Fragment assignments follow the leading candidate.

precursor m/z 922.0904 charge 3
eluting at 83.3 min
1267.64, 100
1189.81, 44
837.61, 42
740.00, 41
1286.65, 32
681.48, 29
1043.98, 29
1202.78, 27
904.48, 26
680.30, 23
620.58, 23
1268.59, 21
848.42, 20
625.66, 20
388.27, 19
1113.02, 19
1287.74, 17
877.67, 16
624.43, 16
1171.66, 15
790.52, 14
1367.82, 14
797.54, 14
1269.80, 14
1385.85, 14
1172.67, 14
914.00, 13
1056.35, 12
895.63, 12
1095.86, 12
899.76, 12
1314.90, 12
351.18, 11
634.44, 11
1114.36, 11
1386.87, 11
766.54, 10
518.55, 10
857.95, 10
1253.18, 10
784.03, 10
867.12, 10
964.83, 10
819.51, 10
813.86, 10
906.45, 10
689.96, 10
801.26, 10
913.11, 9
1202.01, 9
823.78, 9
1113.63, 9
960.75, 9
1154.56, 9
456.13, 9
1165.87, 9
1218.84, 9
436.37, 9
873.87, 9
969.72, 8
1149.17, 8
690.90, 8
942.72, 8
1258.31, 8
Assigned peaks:
388.27: y4
680.30: y6
1171.66: y10
1286.65: y11
1385.85: y12
873.87: y15²⁺
740.00: b13²⁺
797.54: b14²⁺
969.72: b17²⁺
1154.56: y10-NH3
960.75: b17-H2O²⁺
1258.31: b22-H2O²⁺
1172.67: y10+i
1287.74: y11+i
1386.87: y12+i
Ranked matches:
1) HAHLTDTEIM[Oxidation]TLVDETNM[Oxidation]YEGVGR | 90%
Elemental formula: C115H182N32O43S2
Error: +0.5 ppm
Matched intensity: 23%
Bond coverage: 7 of 23
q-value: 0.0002
Protein match: Prefoldin subunit 1 (PFDN1, O60925)
Taxon: Homo sapiens
Precursor neutral mass: 2763.249 Da
Residues the ladder does not order: H1-I9, M10-L12, E15-N17, Y19-E20, G21-R24

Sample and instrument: Origin (species): Homo sapiens. Conditions of this sample: material: cerebral cortex; time: prenatal. Enzymatic digestion was performed using trypsin. Spectra were recorded on LTQ Orbitrap Velos using CID fragmentation. MS2 resolution: low (0.5 m/z tolerance).